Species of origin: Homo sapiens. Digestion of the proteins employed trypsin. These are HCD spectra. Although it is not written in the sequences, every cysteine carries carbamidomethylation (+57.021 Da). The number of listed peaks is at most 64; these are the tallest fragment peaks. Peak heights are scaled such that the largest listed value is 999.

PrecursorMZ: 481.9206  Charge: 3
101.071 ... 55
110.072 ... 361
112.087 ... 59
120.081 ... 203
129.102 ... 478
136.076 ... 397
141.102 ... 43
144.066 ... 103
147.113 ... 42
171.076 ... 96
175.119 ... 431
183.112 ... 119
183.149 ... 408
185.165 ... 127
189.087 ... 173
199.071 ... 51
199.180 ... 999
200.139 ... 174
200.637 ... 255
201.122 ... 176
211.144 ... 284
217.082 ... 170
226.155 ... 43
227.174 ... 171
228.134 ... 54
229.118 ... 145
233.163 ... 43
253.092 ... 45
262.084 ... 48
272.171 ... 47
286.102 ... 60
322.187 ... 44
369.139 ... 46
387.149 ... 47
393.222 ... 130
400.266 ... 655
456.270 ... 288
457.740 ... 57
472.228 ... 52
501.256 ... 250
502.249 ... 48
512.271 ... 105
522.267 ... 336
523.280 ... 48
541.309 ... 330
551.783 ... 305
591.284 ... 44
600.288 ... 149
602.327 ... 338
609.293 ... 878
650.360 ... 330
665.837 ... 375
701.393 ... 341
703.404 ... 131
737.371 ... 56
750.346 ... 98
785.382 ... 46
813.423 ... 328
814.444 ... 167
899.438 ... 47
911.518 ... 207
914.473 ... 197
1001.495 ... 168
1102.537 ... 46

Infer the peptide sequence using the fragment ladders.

Precursor m/z 481.9206 at 3+ works out to 1442.740 Da neutral mass.

y-ion ladder, read starting at the C-terminus, from H2O plus a proton (19.018):
y1 175.119: +156.101 = R
y2 322.187: +147.068 = F
y3 393.222: +71.035 = A
y4 522.267: +129.045 = E
y5 650.360: +128.093 = K
y6 813.423: +163.063 = Y
y7 914.473: +101.050 = T
y8 1001.495: +87.022 = S
Remainder from the last y ion to MH+: 442.25 = an unassigned stretch

The steps fix (442.25 Da)STYKEAFR, where a mass stands for residues that they leave open.

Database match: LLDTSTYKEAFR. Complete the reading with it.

442.25 Da is LLDT, whose residues add up to 442.243.
Whole peptide: calculated 1442.741 Da, measured 1442.740.

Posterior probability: 99%
Matched peaks:
immonium R-NH3	112.087
immonium F	120.081
immonium Y	136.076
int TS-H2O	171.076
y1	175.119
int TS	189.087
int DT-H2O	199.071
a2	199.180
int LD-CO	201.122
int DT	217.082
b2	227.174
int LD	229.118
y2	322.187
y3	393.222
y7++	457.740
y8++	501.256
b5-H2O	512.271
y4	522.267
y9++	551.783
y10-H2O++	600.288
y10++	609.293
y5	650.360
y11++	665.837
y6	813.423
y7	914.473
y8	1001.495